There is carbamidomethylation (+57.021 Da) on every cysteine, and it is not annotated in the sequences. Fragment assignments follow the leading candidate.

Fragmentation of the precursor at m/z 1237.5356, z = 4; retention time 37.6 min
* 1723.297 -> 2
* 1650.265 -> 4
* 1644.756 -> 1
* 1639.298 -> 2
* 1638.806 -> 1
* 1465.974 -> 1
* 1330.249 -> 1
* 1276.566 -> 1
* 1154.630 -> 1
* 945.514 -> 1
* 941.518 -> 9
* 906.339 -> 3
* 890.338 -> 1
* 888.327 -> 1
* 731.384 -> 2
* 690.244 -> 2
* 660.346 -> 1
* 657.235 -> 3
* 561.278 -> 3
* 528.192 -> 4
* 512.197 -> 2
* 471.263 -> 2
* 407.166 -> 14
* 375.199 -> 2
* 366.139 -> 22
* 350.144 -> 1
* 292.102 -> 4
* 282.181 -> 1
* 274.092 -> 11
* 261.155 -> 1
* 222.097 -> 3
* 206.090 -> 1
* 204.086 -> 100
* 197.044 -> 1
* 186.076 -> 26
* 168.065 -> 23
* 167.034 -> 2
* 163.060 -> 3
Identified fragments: HexNAc-2H2O oxonium = 168.065, HexNAc-H2O oxonium = 186.076, HexNAc oxonium = 204.086, y3 = 261.155, internal PIA = 282.181, HexHexNAc oxonium = 366.139, y4 = 375.199, y9^2+ = 471.263, HexHexNAcFuc oxonium = 512.197, Hex2HexNAc oxonium = 528.192, y5 = 561.278, y6 = 660.346, y7 = 731.384, b7-H2O = 888.327, b7 = 906.339, y9 = 941.518, y11 = 1154.630, Y5^3+ = 1330.249, Y1^2+ = 1650.265, Y1+Fuc^2+ = 1723.297
Sequence: M(+15.99)HYDQSQPPYYNVTAMNVPIAVWNGGK, glycosylated (about 1851 Da of glycan, composition uncertain) (90%)

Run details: For digestion, trypsin was used. Peptide fragmentation: HCD.